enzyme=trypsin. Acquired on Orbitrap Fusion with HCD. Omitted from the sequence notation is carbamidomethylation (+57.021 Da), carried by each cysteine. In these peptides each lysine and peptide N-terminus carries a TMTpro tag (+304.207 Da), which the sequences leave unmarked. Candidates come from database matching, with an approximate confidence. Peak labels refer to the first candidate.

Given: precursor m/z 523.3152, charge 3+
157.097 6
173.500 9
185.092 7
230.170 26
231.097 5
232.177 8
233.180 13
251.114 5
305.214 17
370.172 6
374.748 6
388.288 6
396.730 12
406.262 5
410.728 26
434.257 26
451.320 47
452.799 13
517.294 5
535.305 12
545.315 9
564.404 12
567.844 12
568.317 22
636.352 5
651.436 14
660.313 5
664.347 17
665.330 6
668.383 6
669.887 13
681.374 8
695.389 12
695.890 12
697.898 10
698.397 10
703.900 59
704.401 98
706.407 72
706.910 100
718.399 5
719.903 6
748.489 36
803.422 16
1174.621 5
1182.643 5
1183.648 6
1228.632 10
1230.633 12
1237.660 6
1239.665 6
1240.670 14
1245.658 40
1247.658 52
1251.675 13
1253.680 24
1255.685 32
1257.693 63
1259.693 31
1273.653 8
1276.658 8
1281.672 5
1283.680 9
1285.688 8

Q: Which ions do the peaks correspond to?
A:
451.32,y1 +K
564.40,y2 +I
651.44,y3 +S
748.49,y4 +P
374.75,y4++
452.80,y5++ +R
567.84,y7++ +TE
434.26,b1 +E
535.31,b2 +T
664.35,b3 +E
410.73,b4++ +R
517.29,b2-H2O
803.42,b4-NH3
406.26,a1
636.35,a3
305.21,tag ion

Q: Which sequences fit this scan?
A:
  ETERPSIK (confidence 99%)

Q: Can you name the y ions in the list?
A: y1, y2, y3, y4, y5 and y7.